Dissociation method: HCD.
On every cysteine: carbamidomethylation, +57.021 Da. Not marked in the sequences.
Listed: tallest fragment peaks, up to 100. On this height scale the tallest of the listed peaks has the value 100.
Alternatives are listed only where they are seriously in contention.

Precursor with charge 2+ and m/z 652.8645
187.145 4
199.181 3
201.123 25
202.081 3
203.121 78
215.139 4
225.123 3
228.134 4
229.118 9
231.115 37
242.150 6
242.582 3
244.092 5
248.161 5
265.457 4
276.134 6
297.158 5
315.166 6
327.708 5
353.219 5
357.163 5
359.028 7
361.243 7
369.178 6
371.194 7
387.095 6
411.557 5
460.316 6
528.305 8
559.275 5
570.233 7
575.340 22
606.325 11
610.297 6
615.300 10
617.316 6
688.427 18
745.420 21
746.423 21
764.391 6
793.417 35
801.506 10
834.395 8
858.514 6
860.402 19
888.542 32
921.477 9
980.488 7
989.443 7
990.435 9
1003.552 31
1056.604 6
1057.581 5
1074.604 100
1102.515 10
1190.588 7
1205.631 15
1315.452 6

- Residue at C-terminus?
  Lysine, K.

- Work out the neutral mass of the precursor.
  1303.714 Da, calculated as (m/z − 1.00728) × 2.

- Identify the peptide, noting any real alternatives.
  VMADSLLDVLTK (very strong)

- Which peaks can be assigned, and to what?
  1074.604 is y10; 203.121 is a2; 231.115 is b2; 888.542 is y8; 1003.552 is y9; 201.123 is int. SL; 575.340 is y5; 688.427 is y6; 1205.631 is y11; 801.506 is y7; 229.118 is int. LD; 361.243 is y3; 1056.604 is y10-H2O; 460.316 is y4; 248.161 is y2; 1057.581 is b10; 215.139 is int. LT; 187.145 is int. LT-CO

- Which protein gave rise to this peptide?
  Bromodomain-containing protein 7 (BRD7, Q9NPI1), residues 458 to 469.

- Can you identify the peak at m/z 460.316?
  The signal at m/z 460.316 corresponds to y4, namely the last 4 residues (VLTK), charge 1+.

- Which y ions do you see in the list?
  y2, y3, y4, y5, y6, y7, y8, y9, y10 and y11.

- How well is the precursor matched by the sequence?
  The deviation from the calculated m/z of 652.8601 is +6.7 ppm.